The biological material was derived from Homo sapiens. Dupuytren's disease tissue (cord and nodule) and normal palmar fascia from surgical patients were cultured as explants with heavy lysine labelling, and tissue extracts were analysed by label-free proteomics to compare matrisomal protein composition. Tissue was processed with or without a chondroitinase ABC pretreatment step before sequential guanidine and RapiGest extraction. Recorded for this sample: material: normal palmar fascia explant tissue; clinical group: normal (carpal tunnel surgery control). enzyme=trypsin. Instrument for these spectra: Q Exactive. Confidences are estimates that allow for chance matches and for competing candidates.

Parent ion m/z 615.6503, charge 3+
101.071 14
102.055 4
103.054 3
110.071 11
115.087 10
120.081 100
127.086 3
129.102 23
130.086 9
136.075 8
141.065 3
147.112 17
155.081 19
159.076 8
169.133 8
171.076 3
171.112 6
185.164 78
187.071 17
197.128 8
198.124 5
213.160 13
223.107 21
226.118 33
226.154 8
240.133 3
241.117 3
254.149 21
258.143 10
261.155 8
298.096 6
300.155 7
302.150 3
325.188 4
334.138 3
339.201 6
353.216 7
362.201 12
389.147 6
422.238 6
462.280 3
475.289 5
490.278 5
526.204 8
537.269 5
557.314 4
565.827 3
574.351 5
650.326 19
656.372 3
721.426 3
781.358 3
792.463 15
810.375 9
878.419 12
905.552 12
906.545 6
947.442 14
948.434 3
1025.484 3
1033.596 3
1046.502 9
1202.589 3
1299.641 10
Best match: VIGEFPGVVHC[Carbamidomethyl]LDFQK
Conf.: near certain, 99%
Close rivals: none close
Mods: carbamidomethylation on C11 | Formula: C85H129N21O23S | Precursor error: -0.0 ppm | Matched intensity: 68% | Bond coverage: 9 of 15 | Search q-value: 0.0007 | From protein: Nebulin (NEB, P20929) | Protein positions: 6212-6227
Interpreted peaks: 101.071 [imm(Q)], 102.055 [imm(E)], 110.071 [imm(H)], 120.081 [imm(F)], 127.086 [internal PG-CO], 129.102 [y1-H2O], 130.086 [y1-NH3], 147.112 [y1], 155.081 [internal PG], 159.076 [internal GE-CO], 171.112 [internal IG], 185.164 [a2], 187.071 [internal GE], 213.160 [b2], 254.149 [internal PGV], 258.143 [y2-NH3], 298.096 [internal HC[Carbamidomethyl]], 300.155 [internal IGE], 302.150 [internal FPG], 334.138 [internal GEF], 353.216 [internal PGVV], 389.147 [internal C[Carbamidomethyl]LD], 422.238 [y3], 490.278 [internal PGVVH], 526.204 [internal HC[Carbamidomethyl]LD], 537.269 [y4], 650.326 [y11++], 810.375 [y6], 947.442 [y7], 1046.502 [y8], 1202.589 [y10], 1299.641 [y11]
Probable second peptide in the scan: VPQIAFVITGGK, 2+, precursor 615.37. Ions: 197.128 [b2], 261.155 [y3], 325.188 [b3], 362.201 [y4], 475.289 [y5], 574.351 [y6], 656.372 [b6], 721.426 [y7], 792.463 [y8], 1033.596 [y10]